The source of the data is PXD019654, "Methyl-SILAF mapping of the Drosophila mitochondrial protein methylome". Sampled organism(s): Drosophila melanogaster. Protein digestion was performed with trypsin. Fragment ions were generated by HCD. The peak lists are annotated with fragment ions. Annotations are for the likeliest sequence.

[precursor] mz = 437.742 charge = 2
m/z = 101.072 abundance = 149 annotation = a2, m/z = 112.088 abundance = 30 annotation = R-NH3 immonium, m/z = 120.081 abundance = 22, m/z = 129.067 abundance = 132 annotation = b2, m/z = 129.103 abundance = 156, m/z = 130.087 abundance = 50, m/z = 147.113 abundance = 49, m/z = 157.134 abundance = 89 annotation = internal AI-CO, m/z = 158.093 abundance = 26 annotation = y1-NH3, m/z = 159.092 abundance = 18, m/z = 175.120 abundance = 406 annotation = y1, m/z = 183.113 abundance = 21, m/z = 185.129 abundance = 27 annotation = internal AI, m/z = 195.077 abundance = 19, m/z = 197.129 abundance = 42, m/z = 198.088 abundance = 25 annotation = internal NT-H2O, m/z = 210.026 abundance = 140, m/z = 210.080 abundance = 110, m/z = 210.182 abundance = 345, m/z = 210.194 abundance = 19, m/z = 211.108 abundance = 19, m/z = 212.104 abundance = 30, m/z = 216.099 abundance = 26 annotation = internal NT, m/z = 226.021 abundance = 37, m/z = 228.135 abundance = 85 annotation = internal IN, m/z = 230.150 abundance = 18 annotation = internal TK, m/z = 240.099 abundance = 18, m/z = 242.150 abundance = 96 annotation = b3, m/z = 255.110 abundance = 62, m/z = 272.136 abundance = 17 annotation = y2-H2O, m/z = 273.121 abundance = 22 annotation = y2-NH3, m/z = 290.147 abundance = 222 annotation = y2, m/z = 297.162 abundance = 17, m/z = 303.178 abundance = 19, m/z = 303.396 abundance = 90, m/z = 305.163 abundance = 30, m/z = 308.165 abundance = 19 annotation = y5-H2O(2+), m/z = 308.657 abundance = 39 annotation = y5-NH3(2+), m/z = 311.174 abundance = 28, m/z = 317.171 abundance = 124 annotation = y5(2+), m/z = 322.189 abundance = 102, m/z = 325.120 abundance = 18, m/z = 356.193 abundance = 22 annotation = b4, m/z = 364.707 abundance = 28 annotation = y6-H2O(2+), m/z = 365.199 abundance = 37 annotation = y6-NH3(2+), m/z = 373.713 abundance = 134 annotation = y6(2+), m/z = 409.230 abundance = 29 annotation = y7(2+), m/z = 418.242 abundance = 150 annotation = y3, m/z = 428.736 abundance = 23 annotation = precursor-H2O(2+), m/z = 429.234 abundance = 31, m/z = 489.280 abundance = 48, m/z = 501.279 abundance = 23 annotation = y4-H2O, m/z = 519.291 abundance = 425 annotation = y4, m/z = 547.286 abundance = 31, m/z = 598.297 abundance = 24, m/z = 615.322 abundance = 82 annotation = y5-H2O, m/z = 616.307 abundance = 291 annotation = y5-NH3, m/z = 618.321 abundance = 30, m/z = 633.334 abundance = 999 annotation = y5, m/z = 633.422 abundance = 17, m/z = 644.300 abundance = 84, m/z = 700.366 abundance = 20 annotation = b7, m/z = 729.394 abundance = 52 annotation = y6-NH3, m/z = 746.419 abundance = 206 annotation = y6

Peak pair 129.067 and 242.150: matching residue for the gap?
They sit 113.083 apart, and that matches leucine or isoleucine (L/I) (residue mass 113.084).

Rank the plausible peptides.
GAINTKDR - 99%

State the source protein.
ATP synthase subunit alpha, mitochondrial (blw, P35381), residues 161 to 168.